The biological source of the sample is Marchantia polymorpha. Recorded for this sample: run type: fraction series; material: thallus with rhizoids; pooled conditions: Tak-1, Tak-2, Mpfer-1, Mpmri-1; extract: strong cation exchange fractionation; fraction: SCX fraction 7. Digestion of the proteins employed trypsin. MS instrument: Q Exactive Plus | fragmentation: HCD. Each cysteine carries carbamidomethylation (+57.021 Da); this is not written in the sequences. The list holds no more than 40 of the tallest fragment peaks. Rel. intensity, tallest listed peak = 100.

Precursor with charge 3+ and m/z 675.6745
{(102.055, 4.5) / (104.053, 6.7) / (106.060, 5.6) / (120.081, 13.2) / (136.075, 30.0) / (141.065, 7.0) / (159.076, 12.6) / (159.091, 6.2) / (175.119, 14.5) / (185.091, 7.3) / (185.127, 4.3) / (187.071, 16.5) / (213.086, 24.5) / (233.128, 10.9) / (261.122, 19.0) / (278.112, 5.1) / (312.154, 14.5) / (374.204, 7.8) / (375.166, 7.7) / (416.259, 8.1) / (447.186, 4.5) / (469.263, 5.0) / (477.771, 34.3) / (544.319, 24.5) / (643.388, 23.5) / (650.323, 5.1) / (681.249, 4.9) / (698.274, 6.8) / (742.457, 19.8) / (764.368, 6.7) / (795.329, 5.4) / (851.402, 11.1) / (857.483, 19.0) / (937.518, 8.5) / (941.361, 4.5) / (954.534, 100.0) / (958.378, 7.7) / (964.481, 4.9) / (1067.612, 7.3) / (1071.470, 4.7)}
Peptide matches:
* GESFYNPYIPDVVQQLR: 99%
PTMs: none | Calculated mass: 2024.0003 Da | Error: +0.7 ppm | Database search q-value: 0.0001 | Organism: Marchantia polymorpha | Measured neutral mass: 2024.002 Da | Order not fixed by the main ion series: G1-E2, S3-N6, Q15-L16
Annotated peaks: 102.055: E immonium, 120.081: F immonium, 136.075: Y immonium, 159.076: a2, 175.119: y1, 185.091: int. PD-28, 187.071: b2, 213.086: int. PD, 233.128: int. PY-28, 261.122: int. PY, 278.112: int. YN, 312.154: int. PDV, 374.204: int. PYI, 375.166: int. YNP, 416.259: y3, 469.263: y8-17^2+, 477.771: y8^2+, 544.319: y4, 643.388: y5, 681.249: b6-17, 698.274: b6, 742.457: y6, 795.329: b7, 857.483: y7, 937.518: y8-17, 941.361: b8-17, 954.534: y8, 1067.612: y9, 1071.470: b9